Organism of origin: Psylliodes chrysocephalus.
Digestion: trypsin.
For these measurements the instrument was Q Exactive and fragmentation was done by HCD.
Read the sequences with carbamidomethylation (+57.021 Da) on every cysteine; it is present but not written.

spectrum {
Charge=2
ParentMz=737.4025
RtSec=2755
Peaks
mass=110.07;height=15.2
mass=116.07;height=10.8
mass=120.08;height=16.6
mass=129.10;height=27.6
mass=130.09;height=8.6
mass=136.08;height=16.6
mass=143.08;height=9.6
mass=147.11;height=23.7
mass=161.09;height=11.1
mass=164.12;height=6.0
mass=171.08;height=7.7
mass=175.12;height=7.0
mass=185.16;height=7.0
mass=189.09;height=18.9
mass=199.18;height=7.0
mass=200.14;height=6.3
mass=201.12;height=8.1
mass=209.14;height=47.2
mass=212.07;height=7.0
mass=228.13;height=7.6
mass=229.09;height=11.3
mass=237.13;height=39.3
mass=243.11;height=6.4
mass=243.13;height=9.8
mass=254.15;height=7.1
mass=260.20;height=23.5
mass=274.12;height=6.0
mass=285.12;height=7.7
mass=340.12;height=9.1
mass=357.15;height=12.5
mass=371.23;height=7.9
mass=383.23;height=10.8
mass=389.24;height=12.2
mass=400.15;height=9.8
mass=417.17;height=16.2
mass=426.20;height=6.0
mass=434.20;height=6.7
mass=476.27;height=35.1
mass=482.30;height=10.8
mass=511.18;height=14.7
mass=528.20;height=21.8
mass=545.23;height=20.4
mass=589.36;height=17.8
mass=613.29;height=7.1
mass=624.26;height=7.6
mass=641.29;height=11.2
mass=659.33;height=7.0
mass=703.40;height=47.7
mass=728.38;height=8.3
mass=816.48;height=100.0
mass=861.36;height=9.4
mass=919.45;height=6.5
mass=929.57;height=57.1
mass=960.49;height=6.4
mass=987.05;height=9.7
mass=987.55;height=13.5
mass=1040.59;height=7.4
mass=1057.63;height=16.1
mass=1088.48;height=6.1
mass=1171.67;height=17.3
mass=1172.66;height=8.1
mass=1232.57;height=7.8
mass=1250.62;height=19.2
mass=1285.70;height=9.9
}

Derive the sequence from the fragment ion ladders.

The precursor is at m/z 737.4025, its charge is 2+, and its neutral mass is 1472.790 Da.

Series: y; read from: C-terminus; start: water plus a proton (19.018):
y1 147.11: +128.09 = K
y2 260.20: +113.09 = L/I
y3 389.24: +129.04 = E
y4 476.27: +87.03 = S
y5 589.36: +113.09 = L/I
y6 703.40: +114.04 = N
y7 816.48: +113.08 = L/I
y8 929.57: +113.09 = L/I
y9 1057.63: +128.06 = Q
y10 1171.67: +114.04 = N
y11 1285.70: +114.03 = N
End of the y ladder to MH+: 188.10 = possibly S + T

Reading the b ions from the N-terminus, with a proton (1.007) as the start:
b2 189.09: +188.08 = possibly S + T
b4 417.17: +228.08 = possibly M + P, or N + N
b5 545.23: +128.06 = Q

From these steps alone: <188.08>NNQLLNLSELK. Read L as L or I.

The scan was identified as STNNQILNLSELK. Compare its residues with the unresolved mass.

188.08 Da is ST, whose residues add up to 188.080.
Peptide mass: 1472.783 Da (calculated).

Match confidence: 0.99
Fragment assignments: y1+ 147.11; y2+ 260.20; y3+ 389.24; y4+ 476.27; y5+ 589.36; y6+ 703.40; y7+ 816.48; y8+ 929.57; y9+ 1057.63; y10+ 1171.67; y11+ 1285.70; b2+ 189.09; b4+ 417.17; b5+ 545.23; y1-H2O+ 129.10; y1-NH3+ 130.09; y3-H2O+ 371.23; b2-H2O+ 171.08; b3-H2O+ 285.12; b4-NH3+ 400.15; b5-NH3+ 528.20; b6-NH3+ 641.29; a2+ 161.09; int LN-CO 200.14; int LS 201.12; int LN 228.13; int NN 229.09; int NQ 243.11; int EL 243.13; int NNQ 357.15